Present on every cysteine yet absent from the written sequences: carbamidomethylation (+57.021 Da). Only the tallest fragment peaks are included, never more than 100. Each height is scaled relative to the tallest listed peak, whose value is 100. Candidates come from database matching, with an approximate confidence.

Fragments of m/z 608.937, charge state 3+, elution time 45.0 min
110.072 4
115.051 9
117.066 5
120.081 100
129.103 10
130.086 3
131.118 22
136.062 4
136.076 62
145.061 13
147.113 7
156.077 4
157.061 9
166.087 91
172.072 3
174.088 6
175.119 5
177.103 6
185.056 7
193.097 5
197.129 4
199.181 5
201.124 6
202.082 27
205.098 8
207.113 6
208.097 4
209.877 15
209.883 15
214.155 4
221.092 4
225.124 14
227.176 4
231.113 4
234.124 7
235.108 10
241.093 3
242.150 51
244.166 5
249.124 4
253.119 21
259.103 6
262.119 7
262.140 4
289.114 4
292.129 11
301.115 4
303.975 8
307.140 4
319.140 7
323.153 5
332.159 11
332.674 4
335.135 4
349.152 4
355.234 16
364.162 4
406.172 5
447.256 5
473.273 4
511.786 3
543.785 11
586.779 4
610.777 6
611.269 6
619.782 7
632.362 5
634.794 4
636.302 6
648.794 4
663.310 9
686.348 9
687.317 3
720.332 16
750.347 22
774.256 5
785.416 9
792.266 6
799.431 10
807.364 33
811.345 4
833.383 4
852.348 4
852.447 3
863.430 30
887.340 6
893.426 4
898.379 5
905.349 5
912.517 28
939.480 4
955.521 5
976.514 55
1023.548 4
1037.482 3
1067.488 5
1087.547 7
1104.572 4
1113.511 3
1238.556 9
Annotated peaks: 166.087 y(1), 253.119 y(2), 202.082 b(2), 289.114 b(3), 1067.488 b(10), 1238.556 b(13), 619.782 b(13)^2+, 235.108 y(2)-H2O, 292.129 y(3)-H2O, 349.152 y(4)-H2O, 406.172 y(5)-H2O, 185.056 b(2)-NH3, 610.777 b(13)-H2O^2+, 611.269 b(13)-NH3^2+, 174.088 a(2), 172.072 int(GGG), 241.093 int(NSG-H2O), 259.103 int(NSG), 335.135 int(GGYG), 120.081 immonium F, 136.076 immonium Y
Top candidate: SNSGPYR[+28.0313]GGYGGGYGGGSF (0.35); anything else (0.65)

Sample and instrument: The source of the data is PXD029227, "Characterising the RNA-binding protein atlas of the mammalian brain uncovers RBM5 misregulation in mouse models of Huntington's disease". Sample organism: Mus musculus. Sample conditions: material: brain hemisphere dissociated cells; genotype: wild type (R6/2 littermate); treatment: UV cross-linked (254 nm); extract: oligo(dT) pull-down of RNA-bound peptides; method: Q Exactive HF, C18 nanoLC, DDA. The proteins had been digested by trypsin. For these spectra the fragmentation method was HCD.